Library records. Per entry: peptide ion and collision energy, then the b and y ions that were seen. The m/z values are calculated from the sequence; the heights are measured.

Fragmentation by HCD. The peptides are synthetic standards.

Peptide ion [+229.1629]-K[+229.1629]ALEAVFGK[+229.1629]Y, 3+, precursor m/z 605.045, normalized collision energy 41
182.081 = 20 (y1)
294.218 = 130 (b1^2)
329.736 = 240 (b2^2)
386.278 = 230 (b3^2)
450.800 = 999 (b4^2)
486.318 = 709 (b5^2)
535.852 = 260 (b6^2)
539.339 = 120 (y2)
587.428 = 130 (b1)
596.361 = 460 (y3)
609.387 = 70 (b7^2)
637.897 = 70 (b8^2)
658.465 = 80 (b2)
743.429 = 699 (y4)
771.549 = 100 (b3)
816.526 = 40 (b9^2)
842.497 = 200 (y5)
900.592 = 290 (b4)
913.534 = 220 (y6)
971.629 = 280 (b5)
1042.577 = 60 (y7)
1070.697 = 120 (b6)
1155.661 = 60 (y8)
1217.766 = 40 (b7)
1226.698 = 60 (y9)
1274.787 = 30 (b8)

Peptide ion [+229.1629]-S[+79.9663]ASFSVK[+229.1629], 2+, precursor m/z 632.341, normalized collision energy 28
376.276 = 999 (y1)
397.169 = 829 (b1)
468.206 = 100 (b2)
475.344 = 340 (y2)
555.238 = 70 (b3)
562.376 = 589 (y3)
702.306 = 100 (b4)
709.445 = 350 (y4)
789.338 = 30 (b5)
796.477 = 360 (y5)
867.514 = 529 (y6)
888.407 = 40 (b6)

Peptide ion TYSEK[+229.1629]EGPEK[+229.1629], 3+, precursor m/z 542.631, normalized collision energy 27
265.118 = 490 (b2)
301.689 = 639 (y3^2)
330.200 = 240 (y4^2)
352.150 = 100 (b3)
376.276 = 250 (y1)
394.721 = 50 (y5^2)
419.729 = 110 (b5^2)
484.250 = 140 (b6^2)
505.318 = 160 (y2)
512.761 = 130 (b7^2)
573.350 = 330 (y6^2)
602.371 = 899 (y3)
637.871 = 140 (y7^2)
659.393 = 759 (y4)
681.387 = 999 (y8^2)
788.435 = 220 (y5)
838.451 = 70 (b5)
967.493 = 90 (b6)
1024.515 = 80 (b7)

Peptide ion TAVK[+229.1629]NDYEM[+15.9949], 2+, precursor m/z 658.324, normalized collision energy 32
166.053 = 769 (y1)
173.092 = 350 (b2)
272.160 = 50 (b3)
295.096 = 270 (y2)
429.748 = 120 (b6^2)
458.159 = 120 (y3)
511.279 = 50 (b7^2)
572.281 = 30 (y7^2)
629.418 = 440 (b4)
743.461 = 240 (b5)
858.488 = 999 (b6)
1021.552 = 529 (b7)
1044.487 = 270 (y6)
1143.555 = 130 (y7)
1150.594 = 470 (b8)

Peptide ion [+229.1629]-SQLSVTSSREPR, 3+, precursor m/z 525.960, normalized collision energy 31
175.119 = 60 (y1)
272.172 = 809 (y2)
445.261 = 40 (b2)
558.345 = 40 (b3)
588.333 = 100 (b9^2)
630.339 = 20 (y11^2)
644.347 = 20 (y5)
645.377 = 60 (b4)
652.854 = 999 (b10^2)
701.380 = 30 (b11^2)
744.445 = 30 (b5)

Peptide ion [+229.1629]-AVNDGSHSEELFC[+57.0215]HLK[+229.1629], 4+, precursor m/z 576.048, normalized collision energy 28
301.207 = 30 (b1)
313.713 = 490 (y3^2)
376.276 = 919 (y1)
393.728 = 230 (y4^2)
400.276 = 50 (b2)
455.733 = 240 (b7^2)
467.263 = 100 (y5^2)
489.360 = 779 (y2)
499.249 = 190 (b8^2)
510.264 = 490 (y10^3)
514.319 = 50 (b3)
523.805 = 130 (y6^2)
539.275 = 90 (y11^3)
558.282 = 999 (y12^3)
563.770 = 140 (b9^2)
588.326 = 100 (y7^2)
596.624 = 30 (y13^3)
604.944 = 330 (b14^3)
626.419 = 290 (y3)
628.291 = 470 (b10^2)
629.346 = 539 (b4)
642.639 = 90 (b15^3)
652.847 = 150 (y8^2)
684.833 = 400 (b11^2)
686.367 = 100 (b5)
696.363 = 480 (y9^2)
758.367 = 190 (b12^2)
764.893 = 70 (y10^2)
773.399 = 240 (b6)
786.449 = 50 (y4)
808.409 = 20 (y11^2)
838.383 = 160 (b13^2)
906.912 = 10 (b14^2)
933.518 = 20 (y5)

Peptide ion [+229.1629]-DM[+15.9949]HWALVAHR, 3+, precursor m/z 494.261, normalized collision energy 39
175.119 = 549 (y1)
312.178 = 80 (y2)
315.149 = 240 (b3^2)
345.197 = 350 (b1)
383.215 = 300 (y3)
408.189 = 210 (b4^2)
443.708 = 200 (b5^2)
482.283 = 470 (y4)
492.233 = 260 (b2)
495.275 = 30 (y8^2)
500.250 = 50 (b6^2)
595.367 = 729 (y5)
629.291 = 619 (b3)
666.405 = 999 (y6)
852.484 = 220 (y7)